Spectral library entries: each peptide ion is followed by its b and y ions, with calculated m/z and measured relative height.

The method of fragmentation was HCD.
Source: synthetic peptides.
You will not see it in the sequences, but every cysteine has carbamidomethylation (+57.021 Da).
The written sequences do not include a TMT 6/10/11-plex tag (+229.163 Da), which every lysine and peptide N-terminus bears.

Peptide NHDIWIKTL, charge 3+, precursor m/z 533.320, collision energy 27
132.10 ... 1 <y(1)+>
233.15 ... 12 <y(2)+>
241.14 ... 4 <b(2)++>
298.65 ... 100 <b(3)++>
344.21 ... 2 <b(1)+>
352.25 ... 2 <y(4)++>
355.20 ... 99 <b(4)++>
445.29 ... 18 <y(5)++>
448.23 ... 88 <b(5)++>
481.27 ... 8 <b(2)+>
501.83 ... 1 <y(6)++>
504.78 ... 27 <b(6)++>
590.41 ... 99 <y(3)+>
596.30 ... 35 <b(3)+>
683.41 ... 17 <b(7)++>
703.49 ... 51 <y(4)+>
709.38 ... 48 <b(4)+>
889.57 ... 39 <y(5)+>
895.46 ... 10 <b(5)+>
1002.65 ... 3 <y(6)+>

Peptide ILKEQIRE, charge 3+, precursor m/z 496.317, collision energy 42
148.06 ... 8 <y(1)+>
304.16 ... 12 <y(2)+>
343.25 ... 44 <b(1)+>
407.30 ... 59 <b(3)++>
417.25 ... 9 <y(3)+>
456.34 ... 20 <b(2)+>
471.82 ... 100 <b(4)++>
516.31 ... 8 <y(6)++>
535.85 ... 96 <b(5)++>
545.30 ... 28 <y(4)+>
572.85 ... 29 <y(7)++>
592.39 ... 24 <b(6)++>
674.35 ... 11 <y(5)+>
1031.60 ... 2 <y(6)+>
1144.69 ... 3 <y(7)+>

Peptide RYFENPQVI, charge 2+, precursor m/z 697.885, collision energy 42
132.10 ... 7 <y(1)+>
231.17 ... 8 <y(2)+>
386.27 ... 22 <b(1)+>
413.23 ... 49 <b(4)++>
470.25 ... 100 <b(5)++>
518.77 ... 65 <b(6)++>
549.33 ... 5 <b(2)+>
582.80 ... 42 <b(7)++>
696.40 ... 7 <b(3)+>
825.45 ... 35 <b(4)+>
939.49 ... 68 <b(5)+>
1036.54 ... 5 <b(6)+>
1164.60 ... 9 <b(7)+>

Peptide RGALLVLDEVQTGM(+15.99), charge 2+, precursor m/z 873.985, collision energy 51
166.05 ... 100 <y(1)+>
223.07 ... 62 <y(2)+>
324.12 ... 8 <y(3)+>
386.27 ... 34 <b(1)+>
443.29 ... 8 <b(2)+>
476.83 ... 15 <b(7)++>
514.33 ... 23 <b(3)+>
534.34 ... 78 <b(8)++>
598.86 ... 6 <b(9)++>
627.41 ... 58 <b(4)+>
740.50 ... 67 <b(5)+>
839.57 ... 28 <b(6)+>
952.65 ... 5 <b(7)+>
1067.68 ... 56 <b(8)+>
1196.72 ... 4 <b(9)+>